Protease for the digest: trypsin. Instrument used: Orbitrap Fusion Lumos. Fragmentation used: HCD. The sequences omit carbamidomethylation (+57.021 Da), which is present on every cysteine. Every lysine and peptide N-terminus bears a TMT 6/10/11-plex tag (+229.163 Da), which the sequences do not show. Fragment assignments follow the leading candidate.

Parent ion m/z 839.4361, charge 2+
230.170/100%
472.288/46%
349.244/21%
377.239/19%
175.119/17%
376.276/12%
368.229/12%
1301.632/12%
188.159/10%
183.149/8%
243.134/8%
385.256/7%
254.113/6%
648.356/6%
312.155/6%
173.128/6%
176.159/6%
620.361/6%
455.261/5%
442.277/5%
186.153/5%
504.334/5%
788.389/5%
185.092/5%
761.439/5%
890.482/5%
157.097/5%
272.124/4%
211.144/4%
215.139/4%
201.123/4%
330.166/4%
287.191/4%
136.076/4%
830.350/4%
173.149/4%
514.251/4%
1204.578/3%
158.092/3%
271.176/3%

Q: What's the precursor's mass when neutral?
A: 1676.858 Da, found by subtracting 1.00728 from the m/z and multiplying the difference by 2.

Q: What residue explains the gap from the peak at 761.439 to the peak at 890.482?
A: The match is glutamate (E): gap 129.043, residue mass 129.043.

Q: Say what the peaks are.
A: 230.170 [whole tag] | 472.288 [y4] | 349.244 [a1] | 377.239 [b1] | 175.119 [y1] | 368.229 [y3-NH3] | 1301.632 [y12] | 183.149 [int PI-CO] | 243.134 [int LE] | 385.256 [y3] | 254.113 [int PSS-H2O] | 648.356 [b4] | 312.155 [int SLE-H2O] | 173.128 [int SL-CO] | 620.361 [a4] | 455.261 [y4-NH3] | 788.389 [y7] | 185.092 [int PS] | 761.439 [b5] | 890.482 [b6] | 157.097 [int PS-CO] | 272.124 [int PSS] | 211.144 [int PI] | 215.139 [int LE-CO] | 201.123 [int SL] | 330.166 [int SLE] | 514.251 [int PSSLE] | 1204.578 [y11] | 158.092 [y1-NH3] | 271.176 [y2-NH3]

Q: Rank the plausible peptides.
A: FPSSLENSDSPIR
Certainty: firm